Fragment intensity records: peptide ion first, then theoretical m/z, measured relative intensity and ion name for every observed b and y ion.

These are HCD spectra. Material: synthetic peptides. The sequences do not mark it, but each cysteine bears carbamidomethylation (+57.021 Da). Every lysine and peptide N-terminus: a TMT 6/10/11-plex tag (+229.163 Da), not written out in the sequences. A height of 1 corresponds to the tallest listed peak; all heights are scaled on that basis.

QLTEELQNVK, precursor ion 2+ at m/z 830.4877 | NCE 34
358.229|1.00 <b1>; 376.276|0.86 <y1>; 471.313|0.38 <b2>; 589.387|0.24 <y3>; 475.344|0.23 <y2>
572.361|0.20 <b3>; 701.403|0.18 <b4>; 717.446|0.15 <y4>; 943.530|0.12 <b6>; 1071.588|0.10 <b7>
1189.663|0.08 <y8>; 959.572|0.07 <y6>; 1185.631|0.07 <b8>; 1302.747|0.06 <y9>; 1088.615|0.05 <y7>
1284.700|0.04 <b9>

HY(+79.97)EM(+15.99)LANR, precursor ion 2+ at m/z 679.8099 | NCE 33
175.119|1.00 <y1>; 367.229|0.56 <b1>; 360.199|0.51 <y3>; 739.301|0.38 <b3>; 289.162|0.37 <y2>
443.672|0.34 <b4++>; 473.283|0.28 <y4>; 500.214|0.19 <b5++>; 1070.458|0.19 <b6>; 610.259|0.18 <b2>
992.391|0.17 <y7>; 886.337|0.16 <b4>; 620.318|0.15 <y5>; 1184.501|0.14 <b7>; 535.733|0.11 <b6++>
999.421|0.11 <b5>; 592.754|0.08 <b7++>

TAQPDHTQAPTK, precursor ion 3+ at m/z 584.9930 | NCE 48
530.314|1.00 <b3>; 742.393|0.77 <b5>; 402.255|0.64 <b2>; 574.376|0.63 <y3>; 376.276|0.47 <y1>
331.218|0.35 <b1>; 477.323|0.29 <y2>; 440.230|0.23 <b6++>; 645.413|0.21 <y4>; 490.754|0.10 <b7++>
287.692|0.07 <y3++>; 627.366|0.02 <b4>; 773.472|0.02 <y5>; 874.520|0.02 <y6>; 879.452|0.02 <b6>
323.210|0.01 <y4++>

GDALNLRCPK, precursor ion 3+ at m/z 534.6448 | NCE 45
473.256|1.00 <b3>; 402.219|0.96 <b2>; 473.328|0.96 <y2>; 700.383|0.88 <b5>; 586.340|0.64 <b4>
376.276|0.58 <y1>; 633.359|0.30 <y3>; 600.858|0.22 <y8++>; 813.467|0.21 <b6>; 485.288|0.18 <b7++>
287.192|0.10 <b1>; 237.168|0.09 <y2++>; 451.776|0.04 <y5++>; 658.371|0.03 <y9++>; 395.234|0.02 <y4++>
508.797|0.02 <y6++>; 789.460|0.02 <y4>; 1016.587|0.02 <y6>; 902.544|0.01 <y5>; 969.568|0.01 <b7>
1129.671|0.01 <y7>

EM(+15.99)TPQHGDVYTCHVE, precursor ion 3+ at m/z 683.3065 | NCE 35
571.261|1.00 <b8++>; 620.795|0.92 <b9++>; 607.296|0.59 <b3>; 702.327|0.51 <b10++>; 832.407|0.51 <b5>
384.188|0.34 <y3>; 832.866|0.33 <b12++>; 752.851|0.27 <b11++>; 247.129|0.21 <y2>; 485.237|0.21 <b6++>
1079.446|0.19 <y9>; 608.756|0.17 <y10++>; 544.218|0.14 <y4>; 513.747|0.13 <b7++>; 645.266|0.11 <y5>
148.060|0.10 <y1>; 506.248|0.10 <b2>; 359.213|0.09 <b1>; 808.329|0.09 <y6>; 907.398|0.08 <y7>
1216.505|0.07 <y10>; 969.466|0.05 <b6>; 1022.425|0.05 <y8>; 1240.583|0.02 <b9>

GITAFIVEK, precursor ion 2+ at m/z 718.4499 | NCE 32
376.276|1.00 <y1>; 719.429|0.94 <b5>; 604.387|0.87 <y3>; 400.276|0.83 <b2>; 832.513|0.79 <b6>
572.361|0.73 <b4>; 505.318|0.70 <y2>; 501.323|0.59 <b3>; 717.471|0.57 <y4>; 1036.624|0.57 <y7>
864.539|0.51 <y5>; 287.192|0.46 <b1>; 931.581|0.45 <b7>; 935.576|0.34 <y6>; 1060.624|0.34 <b8>
1149.708|0.10 <y8>

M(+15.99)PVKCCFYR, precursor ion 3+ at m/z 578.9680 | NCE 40
679.849|1.00 <y8++>; 175.119|0.63 <y1>; 805.312|0.12 <y5>; 377.206|0.10 <b1>; 581.789|0.10 <y6++>
465.796|0.09 <b4++>; 645.281|0.09 <y4>; 338.182|0.08 <y2>; 485.251|0.06 <y3>; 631.323|0.06 <y7++>
1162.570|0.05 <y6>; 625.827|0.03 <b6++>; 545.811|0.02 <b5++>; 1261.638|0.01 <y7>

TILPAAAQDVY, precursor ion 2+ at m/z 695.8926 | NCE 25
796.513|1.00 <b6>; 557.386|0.86 <b3>; 867.550|0.61 <b7>; 725.476|0.60 <b5>; 1110.636|0.25 <b9>
281.150|0.14 <y2>; 995.609|0.12 <b8>; 444.302|0.11 <b2>; 182.081|0.08 <y1>; 834.399|0.04 <y8>
524.235|0.03 <y4>; 331.218|0.02 <b1>; 396.177|0.02 <y3>; 654.439|0.02 <b4>; 947.483|0.01 <y9>
1209.704|0.01 <b10>

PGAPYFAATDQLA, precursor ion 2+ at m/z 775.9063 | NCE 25
933.503|1.00 <b7>; 1004.540|0.97 <b8>; 862.466|0.66 <b6>; 1105.588|0.37 <b9>; 715.398|0.36 <b5>
1348.673|0.36 <b11>; 1220.615|0.34 <b10>; 455.282|0.33 <b3>; 203.139|0.19 <y2>; 331.198|0.12 <y3>

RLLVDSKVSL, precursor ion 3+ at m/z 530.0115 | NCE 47
413.771|1.00 <b5++>; 826.535|0.35 <b5>; 193.639|0.31 <b1++>; 386.271|0.22 <b1>; 219.134|0.21 <y2>
132.102|0.19 <y1>; 913.567|0.16 <b6>; 306.723|0.11 <b3++>; 612.439|0.10 <b3>; 635.916|0.10 <b7++>
762.492|0.10 <y5>; 877.519|0.10 <y6>; 250.181|0.09 <b2++>; 356.258|0.07 <b4++>; 711.508|0.07 <b4>
499.355|0.05 <b2>; 675.460|0.05 <y4>; 976.588|0.02 <y7>

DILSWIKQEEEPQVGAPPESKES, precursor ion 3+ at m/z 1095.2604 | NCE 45
345.197|1.00 <b1>; 1002.531|0.49 <y7>; 458.281|0.43 <b2>; 571.365|0.38 <b3>; 658.397|0.36 <b4>
905.478|0.30 <y6>; 679.382|0.24 <y4>; 844.477|0.19 <b5>; 957.561|0.14 <b6>; 592.350|0.13 <y3>
786.464|0.12 <b9++>; 850.985|0.12 <b10++>; 915.506|0.11 <b11++>; 657.913|0.08 <b7++>; 721.942|0.08 <b8++>
808.425|0.08 <y5>; 453.243|0.07 <y6++>; 501.769|0.06 <y7++>; 964.032|0.05 <b12++>; 1130.589|0.05 <y9>